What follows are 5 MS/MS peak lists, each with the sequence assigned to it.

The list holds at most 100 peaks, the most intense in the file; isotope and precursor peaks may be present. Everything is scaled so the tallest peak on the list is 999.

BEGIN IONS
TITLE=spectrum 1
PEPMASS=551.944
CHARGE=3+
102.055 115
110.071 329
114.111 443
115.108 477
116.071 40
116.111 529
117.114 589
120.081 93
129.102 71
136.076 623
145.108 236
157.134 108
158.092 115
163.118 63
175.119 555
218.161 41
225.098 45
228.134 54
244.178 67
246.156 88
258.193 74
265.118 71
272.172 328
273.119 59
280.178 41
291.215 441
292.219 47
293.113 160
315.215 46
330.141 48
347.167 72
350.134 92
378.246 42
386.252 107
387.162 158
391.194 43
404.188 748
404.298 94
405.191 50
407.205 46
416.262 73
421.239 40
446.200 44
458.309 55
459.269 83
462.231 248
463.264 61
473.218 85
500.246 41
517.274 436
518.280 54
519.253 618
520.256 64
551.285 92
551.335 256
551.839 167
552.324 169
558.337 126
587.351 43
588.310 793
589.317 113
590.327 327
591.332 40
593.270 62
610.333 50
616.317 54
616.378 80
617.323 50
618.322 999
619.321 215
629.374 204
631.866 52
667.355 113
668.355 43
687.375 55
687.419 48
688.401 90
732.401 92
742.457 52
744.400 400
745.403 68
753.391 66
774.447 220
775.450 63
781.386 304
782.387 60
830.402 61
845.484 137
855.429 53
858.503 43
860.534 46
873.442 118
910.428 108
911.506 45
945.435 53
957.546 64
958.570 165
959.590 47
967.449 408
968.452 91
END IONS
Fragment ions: 102.055: immonium E, 114.111: tag reporter, 115.108: tag reporter, 116.111: tag reporter, 117.114: tag reporter, 136.076: immonium Y, 145.108: cleaved tag, 158.092: y1-NH3, 175.119: y1, 218.161: a1, 228.134: internal GVA, 246.156: b1, 265.118: internal YE-CO, 273.119: y2-NH3, 293.113: internal YE, 330.141: y3-NH3, 347.167: y3, 350.134: internal YEG, 387.162: y4-NH3, 404.188: y4, 405.191: y4 13C, 462.231: b3, 500.246: y5-NH3, 517.274: y5, 518.280: y5 13C, 519.253: b4, 520.256: b4 13C, 588.310: y6, 589.317: y6 13C, 590.327: a5, 591.332: a5 13C, 618.322: b5, 619.321: b5 13C, 687.375: y7, 744.400: y8, 745.403: y8 13C, 753.391: a6, 781.386: b6, 782.387: b6 13C, 855.429: y9-H2O, 873.442: y9, 910.428: b7, 967.449: b8, 968.452: b8 13C
Putative peptide: (+144.10)-TTDGVYEGVAIGGDR [99%]

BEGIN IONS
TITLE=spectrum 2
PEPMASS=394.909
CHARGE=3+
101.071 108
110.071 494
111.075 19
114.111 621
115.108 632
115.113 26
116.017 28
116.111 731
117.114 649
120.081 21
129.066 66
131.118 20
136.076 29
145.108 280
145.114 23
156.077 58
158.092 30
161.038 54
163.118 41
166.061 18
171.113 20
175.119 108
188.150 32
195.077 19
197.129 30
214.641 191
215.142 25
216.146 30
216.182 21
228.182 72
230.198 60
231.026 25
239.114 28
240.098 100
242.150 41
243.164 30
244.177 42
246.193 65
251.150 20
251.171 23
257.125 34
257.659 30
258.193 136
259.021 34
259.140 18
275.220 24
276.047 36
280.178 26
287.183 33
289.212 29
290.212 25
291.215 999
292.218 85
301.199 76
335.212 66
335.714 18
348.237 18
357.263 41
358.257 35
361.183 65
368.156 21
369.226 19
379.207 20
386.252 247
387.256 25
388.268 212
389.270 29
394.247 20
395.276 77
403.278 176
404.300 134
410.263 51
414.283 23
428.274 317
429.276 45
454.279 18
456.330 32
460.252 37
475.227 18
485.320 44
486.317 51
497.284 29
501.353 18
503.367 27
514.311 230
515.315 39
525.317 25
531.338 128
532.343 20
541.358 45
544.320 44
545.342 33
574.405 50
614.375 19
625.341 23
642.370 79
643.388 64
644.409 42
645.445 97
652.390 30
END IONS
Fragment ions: 101.071: immonium Q, 110.071: immonium H, 111.075: immonium H 13C, 114.111: tag reporter, 115.108: tag reporter, 115.113: tag reporter, 116.111: tag reporter, 117.114: tag reporter, 145.108: cleaved tag, 214.641: y2²⁺, 215.142: y2²⁺ 13C, 230.198: a1, 242.150: internal QL, 251.150: internal LH, 257.125: internal QQ, 258.193: b1, 291.215: y1, 292.218: y1 13C, 335.212: y4²⁺, 335.714: y4²⁺ 13C, 358.257: a2, 369.226: b2-NH3, 379.207: internal QLH, 386.252: b2, 387.256: b2 13C, 410.263: y2-H2O, 428.274: y2, 429.276: y2 13C, 486.317: a3, 497.284: b3-NH3, 514.311: b3, 515.315: b3 13C, 541.358: y3, 614.375: a4, 625.341: b4-NH3, 642.370: b4, 652.390: y4-NH3
Putative peptide: (+144.10)-LQQQLHK(+144.10) [99%]

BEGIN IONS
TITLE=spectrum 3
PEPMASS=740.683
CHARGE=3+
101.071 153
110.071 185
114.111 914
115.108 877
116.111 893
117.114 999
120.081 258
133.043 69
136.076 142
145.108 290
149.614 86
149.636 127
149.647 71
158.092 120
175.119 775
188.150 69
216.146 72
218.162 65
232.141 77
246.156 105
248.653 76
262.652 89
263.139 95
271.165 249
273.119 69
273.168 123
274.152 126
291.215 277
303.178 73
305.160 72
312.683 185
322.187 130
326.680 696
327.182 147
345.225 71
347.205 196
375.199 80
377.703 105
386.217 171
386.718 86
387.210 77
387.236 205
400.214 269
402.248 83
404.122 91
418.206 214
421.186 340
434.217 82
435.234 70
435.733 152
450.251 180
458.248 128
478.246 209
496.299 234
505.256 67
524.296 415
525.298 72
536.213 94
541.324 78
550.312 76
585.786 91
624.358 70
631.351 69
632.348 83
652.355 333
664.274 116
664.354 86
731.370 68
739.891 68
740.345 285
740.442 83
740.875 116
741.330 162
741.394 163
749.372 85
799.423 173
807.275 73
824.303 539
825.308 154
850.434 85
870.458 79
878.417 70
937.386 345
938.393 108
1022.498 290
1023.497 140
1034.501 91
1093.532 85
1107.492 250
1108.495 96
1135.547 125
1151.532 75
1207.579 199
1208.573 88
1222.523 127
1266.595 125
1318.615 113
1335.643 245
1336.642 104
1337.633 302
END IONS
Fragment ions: 101.071: immonium Q, 110.071: immonium H, 114.111: tag reporter, 115.108: tag reporter, 116.111: tag reporter, 117.114: tag reporter, 120.081: immonium F, 133.043: immonium C(cam), 145.108: cleaved tag, 158.092: y1-NH3, 175.119: y1, 246.156: a1, 262.652: b3²⁺, 273.119: y2-NH3, 274.152: b1, 326.680: b4²⁺, 327.182: b4²⁺ 13C, 387.236: b2, 400.214: b5²⁺, 404.122: internal C(+57.02)QD, 421.186: y3, 435.733: b6²⁺, 496.299: a3, 524.296: b3, 525.298: b3 13C, 536.213: y4, 585.786: b9²⁺, 624.358: a4, 652.355: b4, 664.274: y5, 799.423: b5, 807.275: y6-NH3, 824.303: y6, 825.308: y6 13C, 870.458: b6, 937.386: y7, 938.393: y7 13C, 1107.492: y9, 1108.495: y9 13C, 1222.523: y10
Putative peptide: (+144.10)-ELHQFAQDGLIC(+57.02)QDMDR [99%]

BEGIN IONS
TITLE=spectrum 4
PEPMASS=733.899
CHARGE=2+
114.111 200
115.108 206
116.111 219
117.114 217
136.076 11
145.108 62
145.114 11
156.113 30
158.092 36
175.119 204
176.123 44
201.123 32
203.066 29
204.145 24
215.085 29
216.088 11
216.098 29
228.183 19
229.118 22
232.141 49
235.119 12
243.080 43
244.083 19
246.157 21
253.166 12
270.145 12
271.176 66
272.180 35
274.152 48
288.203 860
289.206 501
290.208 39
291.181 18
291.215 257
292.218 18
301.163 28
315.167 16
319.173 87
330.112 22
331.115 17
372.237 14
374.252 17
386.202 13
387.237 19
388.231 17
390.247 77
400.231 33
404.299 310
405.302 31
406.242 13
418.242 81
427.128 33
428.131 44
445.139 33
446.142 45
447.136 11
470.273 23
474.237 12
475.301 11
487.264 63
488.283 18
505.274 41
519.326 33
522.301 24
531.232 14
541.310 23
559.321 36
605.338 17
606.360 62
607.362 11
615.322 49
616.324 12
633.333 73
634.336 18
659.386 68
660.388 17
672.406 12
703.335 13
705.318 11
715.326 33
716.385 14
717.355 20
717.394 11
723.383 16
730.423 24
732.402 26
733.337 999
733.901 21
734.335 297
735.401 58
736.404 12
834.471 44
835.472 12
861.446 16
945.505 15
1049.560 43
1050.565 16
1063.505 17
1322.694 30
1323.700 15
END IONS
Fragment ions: 114.111: tag reporter, 115.108: tag reporter, 116.111: tag reporter, 117.114: tag reporter, 145.108: cleaved tag, 204.145: a1, 232.141: b1, 291.181: a2, 291.215: y1, 292.218: y1 13C, 301.163: b2-H2O, 315.167: internal VSQ, 319.173: b2, 390.247: a3, 400.231: b3-H2O, 404.299: y2, 405.302: y2 13C, 418.242: b3, 487.264: b4-H2O, 505.274: b4, 519.326: y3, 605.338: a5, 606.360: y4, 607.362: y4 13C, 615.322: b5-H2O, 616.324: b5-H2O 13C, 633.333: b5, 634.336: b5 13C, 733.901: prec²⁺, 834.471: y6, 835.472: y6 13C, 861.446: b7, 945.505: y7-NH3, 1049.560: y8, 1050.565: y8 13C, 1063.505: b9
Putative peptide: (+144.10)-SSVSQVESDLK(+144.10) [99%]

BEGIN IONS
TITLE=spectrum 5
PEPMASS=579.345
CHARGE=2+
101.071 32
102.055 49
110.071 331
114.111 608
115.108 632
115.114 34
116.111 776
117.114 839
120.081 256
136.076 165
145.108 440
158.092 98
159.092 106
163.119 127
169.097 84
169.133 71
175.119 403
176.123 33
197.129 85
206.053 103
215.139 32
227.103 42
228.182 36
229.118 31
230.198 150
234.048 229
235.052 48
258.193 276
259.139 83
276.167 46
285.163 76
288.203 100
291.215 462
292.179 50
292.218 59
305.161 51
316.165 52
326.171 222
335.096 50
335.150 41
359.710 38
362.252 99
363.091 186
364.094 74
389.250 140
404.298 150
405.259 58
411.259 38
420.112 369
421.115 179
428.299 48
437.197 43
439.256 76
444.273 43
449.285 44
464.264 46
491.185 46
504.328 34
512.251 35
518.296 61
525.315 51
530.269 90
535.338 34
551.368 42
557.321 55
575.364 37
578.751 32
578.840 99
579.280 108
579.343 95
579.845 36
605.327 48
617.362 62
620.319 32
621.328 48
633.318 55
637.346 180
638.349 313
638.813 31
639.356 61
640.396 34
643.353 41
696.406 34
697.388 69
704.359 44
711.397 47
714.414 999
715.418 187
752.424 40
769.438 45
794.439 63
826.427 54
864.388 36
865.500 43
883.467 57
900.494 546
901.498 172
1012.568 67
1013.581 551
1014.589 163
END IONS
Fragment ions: 102.055: immonium E, 114.111: tag reporter, 115.108: tag reporter, 115.114: tag reporter, 116.111: tag reporter, 117.114: tag reporter, 145.108: cleaved tag, 158.092: y1-NH3, 159.092: immonium W, 175.119: y1, 176.123: y1 13C, 230.198: a1, 258.193: b1, 259.139: y2-NH3, 276.167: y2, 326.171: internal PVE, 389.250: y3, 439.256: internal PVEI, 444.273: b2, 512.251: internal WPVE, 518.296: y4, 579.343: prec²⁺, 579.845: prec²⁺ 13C, 617.362: y5, 640.396: b4, 696.406: y6-H2O, 697.388: y6-NH3, 714.414: y6, 715.418: y6 13C, 769.438: b5, 883.467: y7-NH3, 900.494: y7, 901.498: y7 13C
Putative peptide: (+144.10)-LWPVEITR [99%]

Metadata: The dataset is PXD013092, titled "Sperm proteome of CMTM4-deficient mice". Sample: Mus musculus. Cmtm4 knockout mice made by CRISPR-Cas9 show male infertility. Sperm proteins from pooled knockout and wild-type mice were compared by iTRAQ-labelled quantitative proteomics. The sample: material: sperm; itraq mix: Cmtm4 knockout and wild type. Protein cleavage by trypsin. Acquisition instrument: Q Exactive.